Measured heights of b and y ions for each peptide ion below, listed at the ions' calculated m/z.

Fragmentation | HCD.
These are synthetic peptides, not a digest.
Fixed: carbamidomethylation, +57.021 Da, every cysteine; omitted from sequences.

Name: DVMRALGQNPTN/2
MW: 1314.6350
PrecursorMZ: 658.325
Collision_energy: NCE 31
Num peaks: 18
133.061 16 y1
215.103 6 b2
234.108 12 y2
331.161 75 y3
436.226 2 b8(2+)
445.204 17 y4
493.248 11 b9(2+)
502.244 7 b4
573.281 8 b5
592.298 5 b11(2+)
630.284 2 y6
686.365 33 b6
743.387 8 b7
871.445 39 b8
970.506 2 y9
985.488 100 b9
1101.547 2 y10
1183.589 5 b11

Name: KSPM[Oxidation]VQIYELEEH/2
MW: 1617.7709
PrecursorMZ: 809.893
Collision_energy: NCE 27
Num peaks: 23
156.077 67 y1
216.134 6 b2
285.119 19 y2
414.162 11 y3
460.222 1 b4
527.246 8 y4
546.773 3 b9(2+)
603.315 1 b10(2+)
656.289 7 y5
687.349 2 b6
702.329 100 y11(2+)
745.845 18 y12(2+)
800.433 8 b7
819.352 15 y6
932.436 9 y7
963.497 3 b8
1060.495 11 y8
1092.539 6 b9
1159.563 8 y9
1205.623 4 b10
1334.666 5 b11
1403.651 4 y11
1463.709 7 b12

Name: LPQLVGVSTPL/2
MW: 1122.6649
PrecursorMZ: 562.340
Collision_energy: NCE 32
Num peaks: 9
132.102 7 y1
211.144 2 b2
229.155 100 y2
330.202 2 y3
339.203 11 b3
452.287 7 b4
551.355 10 b5
608.377 7 b6
707.445 10 b7

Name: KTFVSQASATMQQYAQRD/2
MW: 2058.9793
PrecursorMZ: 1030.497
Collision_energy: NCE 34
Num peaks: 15
230.150 34 b2
290.146 27 y2
418.204 41 y3
476.287 25 b4
489.242 58 y4
652.305 56 y5
780.363 47 y6
908.422 44 y7
966.449 27 y17(2+)
1021.531 31 b10
1039.463 54 y8
1140.510 100 y9
1211.547 74 y10
1298.579 72 y11
1369.616 92 y12

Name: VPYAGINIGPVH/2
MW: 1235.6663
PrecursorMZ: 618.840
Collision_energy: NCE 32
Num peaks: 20
156.077 100 y1
197.128 34 b2
352.198 28 y3
360.192 10 b3
409.219 74 y4
431.229 9 b4
522.303 20 y5
569.306 79 y11(2+)
601.334 6 b6
636.346 30 y6
715.377 6 b7
749.430 7 y7
806.452 49 y8
828.461 6 b8
877.489 67 y9
885.483 7 b9
982.536 9 b10
1040.552 48 y10
1081.604 5 b11
1137.605 7 y11

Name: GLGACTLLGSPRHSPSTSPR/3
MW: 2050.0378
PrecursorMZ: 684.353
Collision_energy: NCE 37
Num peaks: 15
171.113 59 b2
175.119 100 y1
228.134 48 b3
299.171 10 b4
561.294 9 y10(2+)
633.321 88 y12(2+)
644.336 13 y6
689.863 97 y13(2+)
731.368 20 y7
746.405 56 y14(2+)
796.929 72 y15(2+)
868.427 32 y8
876.944 77 y16(2+)
912.463 25 y17(2+)
940.973 97 y18(2+)

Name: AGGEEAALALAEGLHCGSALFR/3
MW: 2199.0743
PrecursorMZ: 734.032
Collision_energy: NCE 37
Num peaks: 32
129.066 29 b2
175.119 34 y1
186.087 45 b3
315.130 36 b4
322.187 12 y2
435.271 6 y3
444.173 18 b5
474.229 70 y8(2+)
506.309 7 y4
515.210 18 b6
530.771 9 y9(2+)
559.282 31 y10(2+)
586.247 9 b7
593.341 10 y5
623.803 20 y11(2+)
650.362 59 y6
659.322 56 y12(2+)
699.331 5 b8
715.864 38 y13(2+)
751.383 56 y14(2+)
807.925 22 y15(2+)
810.393 100 y7
843.443 18 y16(2+)
878.962 8 y17(2+)
943.483 4 y18(2+)
947.452 89 y8
1060.536 18 y9
1117.557 61 y10
1246.600 55 y11
1317.637 57 y12
1430.721 22 y13
1501.758 13 y14

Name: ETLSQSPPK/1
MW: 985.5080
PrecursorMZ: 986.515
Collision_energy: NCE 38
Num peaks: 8
147.113 6 y1
231.098 7 b2
244.166 61 y2
341.218 100 y3
344.182 5 b3
428.250 14 y4
431.214 3 b4
643.341 4 y6

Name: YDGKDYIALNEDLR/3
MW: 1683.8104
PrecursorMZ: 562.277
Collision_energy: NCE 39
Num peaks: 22
175.119 25 y1
279.098 15 b2
288.203 100 y2
323.661 1 y5(2+)
336.119 2 b3
371.656 1 b6(2+)
380.203 1 y6(2+)
403.230 11 y3
428.198 1 b7(2+)
463.716 1 b8(2+)
464.214 6 b4
532.273 11 y4
579.241 11 b5
646.315 41 y5
742.304 10 b6
759.400 16 y6
830.437 17 y7
855.388 3 b7
926.425 4 b8
943.521 2 y8
1106.584 1 y9
1221.611 1 y10